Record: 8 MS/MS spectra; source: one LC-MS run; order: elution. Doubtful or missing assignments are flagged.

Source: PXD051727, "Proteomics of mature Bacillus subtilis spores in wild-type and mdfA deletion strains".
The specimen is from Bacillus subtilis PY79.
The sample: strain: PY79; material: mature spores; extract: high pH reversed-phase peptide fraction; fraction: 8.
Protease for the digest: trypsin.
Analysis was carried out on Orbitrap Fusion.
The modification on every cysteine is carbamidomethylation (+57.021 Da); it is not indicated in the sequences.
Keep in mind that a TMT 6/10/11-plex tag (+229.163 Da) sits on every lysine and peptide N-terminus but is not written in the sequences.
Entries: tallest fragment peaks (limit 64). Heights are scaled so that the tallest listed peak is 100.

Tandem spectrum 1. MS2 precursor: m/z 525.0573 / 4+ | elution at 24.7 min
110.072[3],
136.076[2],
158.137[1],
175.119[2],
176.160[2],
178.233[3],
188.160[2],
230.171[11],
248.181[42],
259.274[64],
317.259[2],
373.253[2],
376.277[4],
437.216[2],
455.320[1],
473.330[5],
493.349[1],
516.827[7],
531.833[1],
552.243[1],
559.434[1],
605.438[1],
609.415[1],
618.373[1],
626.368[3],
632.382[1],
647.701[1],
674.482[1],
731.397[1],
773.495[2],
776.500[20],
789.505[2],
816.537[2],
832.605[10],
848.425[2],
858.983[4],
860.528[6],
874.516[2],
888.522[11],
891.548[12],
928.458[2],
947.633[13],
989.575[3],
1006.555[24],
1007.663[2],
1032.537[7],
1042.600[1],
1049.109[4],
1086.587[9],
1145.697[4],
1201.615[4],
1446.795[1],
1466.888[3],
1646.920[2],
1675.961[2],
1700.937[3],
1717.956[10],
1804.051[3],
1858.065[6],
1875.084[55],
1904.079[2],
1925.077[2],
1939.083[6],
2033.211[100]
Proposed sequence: KGEDM(ox)N(deam)DVKK
Reliability: 50%
Peak labels: [(230.171, "tag ion"), (376.277, "y1"), (531.833, "y5++"), (559.434, "a1"), (773.495, "b3"), (832.605, "y3"), (860.528, "a4"), (888.522, "b4"), (947.633, "y4"), (1049.109, "precursor++"), (1086.587, "b6-CH4SO"), (1145.697, "y6-CH4SO"), (1201.615, "b7-CH4SO"), (1446.795, "y9-CH4SO")]

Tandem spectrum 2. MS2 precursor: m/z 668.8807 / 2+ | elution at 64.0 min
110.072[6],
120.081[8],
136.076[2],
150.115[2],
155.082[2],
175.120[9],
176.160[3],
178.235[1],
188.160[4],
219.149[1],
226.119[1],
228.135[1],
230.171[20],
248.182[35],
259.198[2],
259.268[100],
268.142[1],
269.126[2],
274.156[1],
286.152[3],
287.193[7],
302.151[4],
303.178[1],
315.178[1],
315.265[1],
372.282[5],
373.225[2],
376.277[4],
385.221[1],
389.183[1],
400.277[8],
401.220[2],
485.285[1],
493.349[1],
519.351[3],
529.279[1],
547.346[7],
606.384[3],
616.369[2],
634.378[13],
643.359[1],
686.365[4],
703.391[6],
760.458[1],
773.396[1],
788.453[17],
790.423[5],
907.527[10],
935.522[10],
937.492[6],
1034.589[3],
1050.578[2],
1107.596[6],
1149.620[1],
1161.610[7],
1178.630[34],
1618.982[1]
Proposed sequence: GLFSPGFVQR
Reliability: 99%
Error: -2.5 ppm | Protein's organism: Bacillus subtilis
Peak labels: [(120.081, "imm. F"), (175.120, "y1"), (230.171, "tag ion"), (259.198, "a1"), (286.152, "y2-NH3"), (287.193, "b1"), (302.151, "internal PGF"), (303.178, "y2"), (372.282, "a2"), (385.221, "y3-NH3"), (389.183, "internal FSPG"), (400.277, "b2"), (401.220, "internal PGFV"), (519.351, "a3"), (529.279, "internal PGFVQ"), (547.346, "b3"), (606.384, "a4"), (616.369, "b4-H2O"), (634.378, "b4"), (686.365, "y6-NH3"), (703.391, "y6"), (760.458, "a6"), (773.396, "y7-NH3"), (788.453, "b6"), (790.423, "y7"), (907.527, "a7"), (935.522, "b7"), (937.492, "y8"), (1034.589, "b8"), (1050.578, "y9")]

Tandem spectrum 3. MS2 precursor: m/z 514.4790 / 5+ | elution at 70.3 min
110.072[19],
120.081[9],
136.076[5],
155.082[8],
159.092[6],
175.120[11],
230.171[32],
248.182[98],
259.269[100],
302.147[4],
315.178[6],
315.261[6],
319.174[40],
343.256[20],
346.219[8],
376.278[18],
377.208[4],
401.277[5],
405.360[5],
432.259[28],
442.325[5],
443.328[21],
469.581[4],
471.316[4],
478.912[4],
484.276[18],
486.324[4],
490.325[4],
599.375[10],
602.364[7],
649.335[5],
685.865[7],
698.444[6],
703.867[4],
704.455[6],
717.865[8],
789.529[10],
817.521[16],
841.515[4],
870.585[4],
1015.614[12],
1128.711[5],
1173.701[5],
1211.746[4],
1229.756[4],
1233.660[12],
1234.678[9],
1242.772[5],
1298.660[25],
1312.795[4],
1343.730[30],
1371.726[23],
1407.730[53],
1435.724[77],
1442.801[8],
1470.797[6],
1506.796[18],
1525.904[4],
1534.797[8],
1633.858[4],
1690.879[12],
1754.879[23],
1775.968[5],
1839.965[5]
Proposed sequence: IFITHM(ox)HGDHVYGLPGLLGSR isolated at M+3
Reliability: 98%
Protein's organism: Bacillus subtilis
Peak labels: [(110.072, "imm. H"), (120.081, "imm. F"), (136.076, "imm. Y"), (175.120, "y1"), (230.171, "tag ion"), (302.147, "y3-NH3"), (315.261, "a1"), (319.174, "y3"), (343.256, "b1"), (432.259, "y4"), (478.912, "b10+++"), (490.325, "b2"), (602.364, "y6"), (649.335, "b9++"), (704.455, "b4"), (717.865, "b10++"), (841.515, "b5"), (1233.660, "b9-CH4SO")]

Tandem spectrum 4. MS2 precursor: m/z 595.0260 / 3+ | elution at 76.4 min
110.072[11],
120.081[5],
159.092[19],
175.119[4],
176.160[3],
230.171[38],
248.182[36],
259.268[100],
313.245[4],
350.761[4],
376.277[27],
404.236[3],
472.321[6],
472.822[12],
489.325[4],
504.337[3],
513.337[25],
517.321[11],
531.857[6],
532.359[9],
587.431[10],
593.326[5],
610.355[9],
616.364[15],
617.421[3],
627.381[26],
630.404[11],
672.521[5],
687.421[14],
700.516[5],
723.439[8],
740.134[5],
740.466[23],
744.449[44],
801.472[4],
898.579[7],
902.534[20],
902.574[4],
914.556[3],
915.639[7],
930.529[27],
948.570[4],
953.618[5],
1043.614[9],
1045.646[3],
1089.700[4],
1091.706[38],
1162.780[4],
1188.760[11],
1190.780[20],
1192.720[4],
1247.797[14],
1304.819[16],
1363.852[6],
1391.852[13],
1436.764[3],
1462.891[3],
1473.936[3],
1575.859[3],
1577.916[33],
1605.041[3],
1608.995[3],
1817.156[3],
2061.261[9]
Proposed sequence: SSILGGWIINHK
Reliability: 99%
Error: +0.2 ppm | Protein's organism: Bacillus subtilis
Peak labels: [(110.072, "imm. H"), (159.092, "imm. W"), (230.171, "tag ion"), (376.277, "y1"), (404.236, "b2"), (489.325, "a3"), (513.337, "y2"), (517.321, "b3"), (610.355, "y3-NH3"), (627.381, "y3"), (630.404, "b4"), (687.421, "b5"), (723.439, "y4-NH3"), (740.466, "y4"), (744.449, "b6"), (902.534, "a7"), (930.529, "b7"), (1043.614, "b8")]

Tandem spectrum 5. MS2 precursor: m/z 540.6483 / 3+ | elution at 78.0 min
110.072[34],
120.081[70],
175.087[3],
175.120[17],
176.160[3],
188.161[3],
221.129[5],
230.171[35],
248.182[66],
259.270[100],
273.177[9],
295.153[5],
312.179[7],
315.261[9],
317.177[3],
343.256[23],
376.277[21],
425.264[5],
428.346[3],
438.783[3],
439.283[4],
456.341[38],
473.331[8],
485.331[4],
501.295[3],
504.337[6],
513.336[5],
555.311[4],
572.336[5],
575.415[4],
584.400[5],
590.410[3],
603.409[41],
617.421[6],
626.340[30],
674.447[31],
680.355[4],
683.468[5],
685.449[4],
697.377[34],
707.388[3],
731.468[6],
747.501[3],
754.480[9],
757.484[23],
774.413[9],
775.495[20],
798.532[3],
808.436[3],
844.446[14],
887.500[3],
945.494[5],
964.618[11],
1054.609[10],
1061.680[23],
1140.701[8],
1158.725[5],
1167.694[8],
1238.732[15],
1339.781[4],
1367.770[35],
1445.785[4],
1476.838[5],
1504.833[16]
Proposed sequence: IIFATFASNIHR isolated at M+1
Reliability: 99%
Protein's organism: Bacillus subtilis
Peak labels: [(110.072, "imm. H"), (120.081, "imm. F"), (175.120, "y1"), (230.171, "tag ion"), (295.153, "y2-NH3"), (312.179, "y2"), (315.261, "a1"), (343.256, "b1"), (425.264, "y3"), (428.346, "a2"), (456.341, "b2"), (575.415, "a3"), (603.409, "b3"), (626.340, "y5"), (674.447, "b4"), (680.355, "y6-NH3"), (697.377, "y6"), (747.501, "a5"), (757.484, "b5-H2O"), (775.495, "b5"), (844.446, "y7"), (945.494, "y8")]

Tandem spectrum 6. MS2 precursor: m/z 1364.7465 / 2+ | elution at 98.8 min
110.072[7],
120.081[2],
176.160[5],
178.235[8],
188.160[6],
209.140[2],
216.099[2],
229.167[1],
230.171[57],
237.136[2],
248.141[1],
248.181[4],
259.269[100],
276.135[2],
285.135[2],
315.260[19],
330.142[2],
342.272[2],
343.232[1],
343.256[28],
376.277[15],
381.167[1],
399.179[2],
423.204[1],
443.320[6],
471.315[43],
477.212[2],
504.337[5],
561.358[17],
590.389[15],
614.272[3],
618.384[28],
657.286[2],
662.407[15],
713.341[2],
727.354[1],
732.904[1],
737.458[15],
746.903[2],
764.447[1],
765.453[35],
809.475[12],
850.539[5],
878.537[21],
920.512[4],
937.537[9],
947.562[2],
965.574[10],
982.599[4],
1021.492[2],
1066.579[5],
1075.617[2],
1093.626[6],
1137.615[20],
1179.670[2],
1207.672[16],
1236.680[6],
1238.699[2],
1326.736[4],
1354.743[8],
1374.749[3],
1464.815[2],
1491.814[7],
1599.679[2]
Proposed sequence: IQFFLSQNFHVAEQFTGQK isolated at M+1
Reliability: 99%
Protein's organism: Bacillus subtilis
Peak labels: [(110.072, "imm. H"), (120.081, "imm. F"), (209.140, "internal HV-CO"), (216.099, "internal SQ"), (230.171, "tag ion"), (237.136, "internal HV"), (248.141, "internal QF-CO"), (276.135, "internal QF"), (285.135, "internal FH"), (315.260, "a1"), (330.142, "internal SQN"), (343.256, "b1"), (376.277, "y1"), (399.179, "internal NFH"), (423.204, "internal QFF"), (443.320, "a2"), (471.315, "b2"), (477.212, "internal SQNF"), (504.337, "y2"), (561.358, "y3"), (590.389, "a3"), (618.384, "b3"), (662.407, "y4"), (737.458, "a4"), (765.453, "b4"), (809.475, "y5"), (850.539, "a5"), (878.537, "b5"), (920.512, "y6-NH3"), (937.537, "y6"), (947.562, "b6-H2O"), (965.574, "b6"), (1066.579, "y7"), (1075.617, "b7-H2O"), (1093.626, "b7"), (1137.615, "y8"), (1179.670, "a8"), (1207.672, "b8"), (1236.680, "y9"), (1354.743, "b9"), (1491.814, "b10")]

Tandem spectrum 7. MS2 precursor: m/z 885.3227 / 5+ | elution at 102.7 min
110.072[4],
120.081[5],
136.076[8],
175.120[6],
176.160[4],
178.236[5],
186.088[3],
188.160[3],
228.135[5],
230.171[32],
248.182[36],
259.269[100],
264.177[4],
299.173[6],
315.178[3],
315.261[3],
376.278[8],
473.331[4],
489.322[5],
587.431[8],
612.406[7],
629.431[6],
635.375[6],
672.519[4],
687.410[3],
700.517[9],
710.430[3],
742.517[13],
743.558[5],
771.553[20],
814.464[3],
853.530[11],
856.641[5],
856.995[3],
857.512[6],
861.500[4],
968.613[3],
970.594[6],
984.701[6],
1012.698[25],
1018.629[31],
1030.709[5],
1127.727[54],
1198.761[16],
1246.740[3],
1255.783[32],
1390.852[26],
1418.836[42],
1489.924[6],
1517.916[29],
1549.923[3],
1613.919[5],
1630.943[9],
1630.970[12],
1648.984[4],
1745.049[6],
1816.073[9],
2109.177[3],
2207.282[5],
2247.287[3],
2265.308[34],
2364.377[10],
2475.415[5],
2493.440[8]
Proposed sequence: KLALQN(deam)AGYVINAIQVGGYKPSTVIDFEIPKR isolated at M+2
Reliability: 90%
Protein's organism: Bacillus subtilis
Peak labels: [(120.081, "imm. F"), (136.076, "imm. Y"), (175.120, "y1"), (186.088, "internal NA"), (228.135, "internal IN"), (230.171, "tag ion"), (299.173, "internal INA"), (587.431, "b1"), (612.406, "y3-NH3"), (629.431, "y3"), (635.375, "internal GGYK"), (672.519, "a2"), (700.517, "b2"), (742.517, "y4"), (743.558, "a3"), (771.553, "b3"), (984.701, "a5"), (1012.698, "b5"), (1018.629, "y6"), (1127.727, "b6"), (1198.761, "b7"), (1246.740, "y8"), (1255.783, "b8"), (1390.852, "a9"), (1418.836, "b9"), (1489.924, "a10"), (1517.916, "b10"), (1613.919, "y12-NH3"), (1630.943, "y12"), (1745.049, "b12"), (1816.073, "b13"), (2247.287, "y16-H2O"), (2265.308, "y16"), (2364.377, "y17"), (2475.415, "y18-NH3")]

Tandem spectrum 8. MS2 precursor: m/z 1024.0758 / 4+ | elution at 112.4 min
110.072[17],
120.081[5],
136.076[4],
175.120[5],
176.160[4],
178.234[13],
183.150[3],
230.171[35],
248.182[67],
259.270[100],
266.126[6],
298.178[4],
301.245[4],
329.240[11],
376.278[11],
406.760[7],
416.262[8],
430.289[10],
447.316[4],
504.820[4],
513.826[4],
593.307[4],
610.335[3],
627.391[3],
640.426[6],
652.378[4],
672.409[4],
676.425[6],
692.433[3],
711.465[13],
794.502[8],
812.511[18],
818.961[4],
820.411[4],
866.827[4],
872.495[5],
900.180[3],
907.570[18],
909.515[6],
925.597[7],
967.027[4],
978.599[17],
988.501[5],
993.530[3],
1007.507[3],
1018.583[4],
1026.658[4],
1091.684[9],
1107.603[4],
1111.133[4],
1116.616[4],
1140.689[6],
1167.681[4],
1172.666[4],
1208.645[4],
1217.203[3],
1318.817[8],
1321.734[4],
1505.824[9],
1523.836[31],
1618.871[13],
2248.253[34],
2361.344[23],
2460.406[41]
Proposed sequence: IIHTGVGAITESDIILASASNAIVIGFNVRPDGNAK isolated at M+1
Reliability: 25%
Other contenders: IIHTGVGAITESDIILASASN(deam)AIVIGFNVRPDGNAK, 15%; IIHTGVGAITESDIILASASNAIVIGFN(deam)VRPDGNAK, 10%; IIHTGVGAITESDIILASASNAIVIGFNVRPDGN(deam)AK, 10%
A deamidated peptide is hard to tell from a heavier isotope of the unmodified one.
Peak labels (best match): [(110.072, "imm. H"), (120.081, "imm. F"), (230.171, "tag ion"), (376.278, "y1"), (430.289, "y2-NH3"), (447.316, "y2"), (818.961, "b14++"), (907.570, "b7"), (978.599, "b8"), (1091.684, "b9"), (1505.824, "b13-H2O"), (1523.836, "b13")]